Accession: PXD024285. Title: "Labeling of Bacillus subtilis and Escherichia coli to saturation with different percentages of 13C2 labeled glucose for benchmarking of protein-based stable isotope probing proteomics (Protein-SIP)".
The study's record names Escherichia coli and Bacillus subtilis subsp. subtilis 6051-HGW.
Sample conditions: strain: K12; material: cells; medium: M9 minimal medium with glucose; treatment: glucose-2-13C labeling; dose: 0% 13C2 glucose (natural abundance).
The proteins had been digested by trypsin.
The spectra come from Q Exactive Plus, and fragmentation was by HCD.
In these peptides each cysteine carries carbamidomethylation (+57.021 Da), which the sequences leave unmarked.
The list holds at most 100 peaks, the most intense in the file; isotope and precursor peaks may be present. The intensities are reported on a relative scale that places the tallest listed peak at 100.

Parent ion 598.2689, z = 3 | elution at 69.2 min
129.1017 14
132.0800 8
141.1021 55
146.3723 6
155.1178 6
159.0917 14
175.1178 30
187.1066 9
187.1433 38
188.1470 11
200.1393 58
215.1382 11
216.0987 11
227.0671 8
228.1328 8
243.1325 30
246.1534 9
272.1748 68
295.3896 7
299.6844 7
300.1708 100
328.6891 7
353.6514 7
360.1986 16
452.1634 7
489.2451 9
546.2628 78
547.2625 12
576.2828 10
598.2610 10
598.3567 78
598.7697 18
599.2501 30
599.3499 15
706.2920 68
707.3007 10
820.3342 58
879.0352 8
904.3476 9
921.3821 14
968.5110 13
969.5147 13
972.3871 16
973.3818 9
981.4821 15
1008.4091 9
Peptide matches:
#1 IWIEDQSTNCGENAR: 0.99
Modifications: only the fixed ones
Mass error: +0.1 ppm
Share of listed intensity explained: 54%
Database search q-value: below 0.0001
Source protein: Protein YdcF (ydcF, P34209)
Organism: Escherichia coli
Observed mass: 1791.785 Da
Residues the ladder does not order: I1-W2, I3-Q6
Ion assignments: 159.0917 (immonium W), 175.1178 (y1), 215.1382 (IE-28 internal), 216.0987 (QS internal), 243.1325 (IE internal), 246.1534 (y2), 272.1748 (a2), 300.1708 (b2), 353.6514 (y6^2), 360.1986 (y3), 489.2451 (y4), 546.2628 (y5), 547.2625 (y5 13C), 706.2920 (y6), 707.3007 (y6 13C), 820.3342 (y7), 904.3476 (y8-17), 921.3821 (y8), 1008.4091 (y9)